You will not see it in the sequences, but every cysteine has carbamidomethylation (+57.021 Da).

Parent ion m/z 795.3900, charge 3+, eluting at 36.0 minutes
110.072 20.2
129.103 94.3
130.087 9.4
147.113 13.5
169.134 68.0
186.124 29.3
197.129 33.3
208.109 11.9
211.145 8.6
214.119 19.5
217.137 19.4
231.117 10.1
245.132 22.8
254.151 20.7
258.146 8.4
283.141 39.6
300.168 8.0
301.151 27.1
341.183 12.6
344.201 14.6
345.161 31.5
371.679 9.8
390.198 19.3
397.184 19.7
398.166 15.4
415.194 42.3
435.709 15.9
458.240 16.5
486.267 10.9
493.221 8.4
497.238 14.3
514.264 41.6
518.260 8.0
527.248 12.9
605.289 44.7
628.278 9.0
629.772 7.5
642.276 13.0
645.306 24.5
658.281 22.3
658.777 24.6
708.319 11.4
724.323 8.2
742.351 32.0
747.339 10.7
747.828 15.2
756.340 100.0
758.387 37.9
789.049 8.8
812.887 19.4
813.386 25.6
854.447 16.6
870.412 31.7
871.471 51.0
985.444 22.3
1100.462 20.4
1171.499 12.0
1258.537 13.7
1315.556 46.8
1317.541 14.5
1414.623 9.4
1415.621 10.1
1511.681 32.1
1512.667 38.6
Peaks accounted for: imm H 110.072, y1-H2O 129.103, y1-NH3 130.087, y1 147.113, internal-PVG 254.151, y2-H2O 258.146, internal-GKN 300.168, internal-PVGS 341.183, y6 2+ 371.679, y3 390.198, y8 2+ 435.709, y9 2+ 493.221, y4 518.260, internal-PVGSAD 527.248, y5 605.289, y12 2+ 629.772, y13 2+ 658.281, y13 2+ isotope 658.777, y6 742.351, y15-H2O 2+ 747.339, y15-NH3 2+ 747.828, y15 2+ 756.340, y16 2+ 812.887, y7 813.386, y8 870.412, y9 985.444, y10 1100.462, y11 1171.499, y12 1258.537, y13 1315.556, y14 1414.623, y14 isotope 1415.621, y15 1511.681
Assignment: TGKNVM[+15.9949]LLPVGSADDGAHSQNEK [99%]
PTMs: oxidation on M6
Molecular formula: C98H162N30O37S
Mass error: +1.8 ppm
Intensity explained: 51%
Backbone bonds with an ion: 15 of 22
Protein: Cytosolic non-specific dipeptidase (CNDP2, Q96KP4)
Residues: 428-450
Species: Homo sapiens
Observed mass: 2383.148 Da
Stretches of unproven order: T1-L7, N21-E22

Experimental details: The sample was prepared from Homo sapiens. The data were collected using HCD fragmentation.